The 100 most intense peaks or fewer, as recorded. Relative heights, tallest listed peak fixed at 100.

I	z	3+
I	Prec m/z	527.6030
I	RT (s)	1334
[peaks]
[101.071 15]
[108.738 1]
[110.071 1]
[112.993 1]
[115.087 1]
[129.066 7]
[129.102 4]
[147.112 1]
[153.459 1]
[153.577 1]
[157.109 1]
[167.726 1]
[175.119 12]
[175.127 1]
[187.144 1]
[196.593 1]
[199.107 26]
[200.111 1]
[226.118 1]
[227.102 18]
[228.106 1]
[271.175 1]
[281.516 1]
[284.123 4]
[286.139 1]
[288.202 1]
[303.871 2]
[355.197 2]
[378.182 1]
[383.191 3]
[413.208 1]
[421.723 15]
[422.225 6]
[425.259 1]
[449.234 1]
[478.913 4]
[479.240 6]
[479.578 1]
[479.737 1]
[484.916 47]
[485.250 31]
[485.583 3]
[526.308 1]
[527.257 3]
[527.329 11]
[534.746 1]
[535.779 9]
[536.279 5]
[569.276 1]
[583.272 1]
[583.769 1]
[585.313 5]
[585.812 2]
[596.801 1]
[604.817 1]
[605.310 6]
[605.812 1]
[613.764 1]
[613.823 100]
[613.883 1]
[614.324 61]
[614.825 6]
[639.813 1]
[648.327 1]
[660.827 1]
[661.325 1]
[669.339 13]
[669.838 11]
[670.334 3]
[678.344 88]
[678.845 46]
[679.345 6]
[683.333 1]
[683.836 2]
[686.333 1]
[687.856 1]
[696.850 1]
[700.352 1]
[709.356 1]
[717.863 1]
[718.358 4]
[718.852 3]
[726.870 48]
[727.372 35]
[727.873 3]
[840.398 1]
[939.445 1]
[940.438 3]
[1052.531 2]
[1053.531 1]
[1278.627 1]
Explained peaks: a2 101.071 | imm. H 110.071 | b2 129.066 | y1-H2O 157.109 | y1 175.119 | int(PE-CO) 199.107 | int(PE-CO) M+1 200.111 | b3 226.118 | int(PE) 227.102 | int(PE) M+1 228.106 | y2-NH3 271.175 | int(PEG) 284.123 | int(EGV) 286.139 | y2 288.202 | int(PEGV) 383.191 | y6-NH3 2+ 413.208 | y6 2+ 421.723 | y6 2+ M+1 422.225 | y3 425.259 | y7 2+ 479.240 | y7 2+ M+1 479.737 | y12 3+ 484.916 | y12 3+ M+1 485.250 | y12 3+ M+2 485.583 | y8 2+ 535.779 | y8 2+ M+1 536.279 | y9 2+ 585.313 | y9 2+ M+1 585.812 | y10-H2O 2+ 604.817 | y10-NH3 2+ 605.310 | y10-NH3 2+ M+1 605.812 | y10 2+ 613.823 | y10 2+ M+1 614.324 | y10 2+ M+2 614.825 | y11-H2O 2+ 669.339 | y11-H2O 2+ M+1 669.838 | y11-H2O 2+ M+2 670.334 | y11 2+ 678.344 | y11 2+ M+1 678.845 | y11 2+ M+2 679.345 | y5 686.333 | y12-H2O 2+ 717.863 | y12-NH3 2+ 718.358 | y12 2+ 726.870 | y12 2+ M+1 727.372 | y12 2+ M+2 727.873 | y7-NH3 940.438 | y8-H2O 1052.531 | y8-H2O M+1 1053.531
Possible identities:
#1 GAPEGVIDRC(cam)THIR (confidence 99%)
Elemental formula: C65H109N23O21S | Bonds covered: 11 of 13 | Observed mass: 1579.787 Da

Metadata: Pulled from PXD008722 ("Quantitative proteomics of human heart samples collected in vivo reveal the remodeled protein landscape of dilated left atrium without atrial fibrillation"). The specimen is from Homo sapiens. Experimental condition: material: right atrium biopsy; clinical group: mitral valve regurgitation; fraction: 2. Digested with trypsin. MS instrument: Q Exactive | fragmentation: HCD.